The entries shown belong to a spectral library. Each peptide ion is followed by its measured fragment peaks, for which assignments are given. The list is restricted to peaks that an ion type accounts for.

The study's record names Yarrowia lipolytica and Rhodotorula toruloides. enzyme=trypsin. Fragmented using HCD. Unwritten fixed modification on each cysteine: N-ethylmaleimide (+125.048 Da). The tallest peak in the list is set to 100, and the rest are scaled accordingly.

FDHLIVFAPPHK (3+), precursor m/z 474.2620
110.070 9 imm. H
120.080 66 imm. F
129.101 4 y1-18
147.112 6 y1
191.117 8 y3^2+
219.112 7 internal FA
235.109 8 a2
239.641 17 y4^2+
251.149 4 internal HL
263.101 7 b2
266.159 7 y2-18
275.159 5 y5^2+
284.170 14 y2
332.170 3 internal PPH
348.694 6 y6^2+
366.178 4 internal DHL
381.223 22 y3
400.161 15 b3
460.265 6 y4-18
478.276 100 y4
485.250 5 a4
513.245 32 b4
549.313 30 y5
579.840 4 y10^2+
598.333 6 a5
626.329 45 b5
696.382 30 y6
725.397 43 b6
795.450 5 y7
872.464 19 b7
943.504 5 b8
Probability correct: 0.99

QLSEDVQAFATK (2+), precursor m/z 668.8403
120.080 12 imm. F
129.101 11 y1-18
130.086 9 y1-17
147.112 15 y1
214.155 20 a2
242.148 10 b2
248.160 11 y2
319.197 23 y3
537.300 12 y5
659.836 100 prec-18^2+
665.364 23 y6
764.428 23 y7
879.457 28 y8
1095.530 47 y10
Probability correct: 0.99

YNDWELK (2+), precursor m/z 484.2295
129.101 9 y1-18
130.085 8 y1-17
136.075 100 imm. Y
147.112 18 y1
159.091 4 imm. W
260.196 18 y2
261.086 7 b2-17
278.113 10 b2
302.113 4 internal DW
371.229 11 y3-18
389.240 6 y3
393.143 5 b3
431.154 7 internal DWE
475.716 5 prec-17^2+
575.319 15 y4
690.345 43 y5
787.362 22 y6-17
804.388 55 y6
Probability correct: 0.99

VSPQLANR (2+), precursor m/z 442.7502
159.112 14 a2
175.119 7 y1
186.086 8 internal AN
187.107 9 b2
226.117 13 internal PQ
339.202 3 internal PQL
341.188 15 y6-17^2+
349.700 100 y6^2+
360.198 7 y3
393.219 5 y7^2+
473.283 25 y4
584.318 7 y5-17
601.342 14 y5
698.396 38 y6
Probability correct: 0.99

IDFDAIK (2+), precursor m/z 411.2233
120.081 7 imm. F
129.102 5 y1-18
130.086 6 y1-17
147.112 11 y1
201.124 15 a2
229.119 13 b2
260.197 14 y2
300.157 4 internal DAI
331.235 12 y3
334.140 18 internal FDA
378.130 18 internal DFD
446.264 9 y4
449.167 29 internal DFDA
562.257 5 b5
593.329 40 y5
690.348 4 y6-18
708.356 100 y6
Probability correct: 0.99

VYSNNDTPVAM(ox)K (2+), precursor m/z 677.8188
129.101 6 y1-18
136.074 62 imm. Y
147.112 11 y1
202.082 10 internal SN
235.143 100 a2
263.138 37 b2
294.148 13 y2
350.172 9 b3
365.186 35 y3
497.308 13 y5-64
561.305 58 y5
628.288 8 y11^2+
645.814 9 prec-64^2+
662.354 30 y6
668.806 16 prec-18^2+
777.378 22 y7
891.422 23 y8
1005.464 17 y9
1028.500 27 y10-64
1092.495 95 y10
Probability correct: 0.99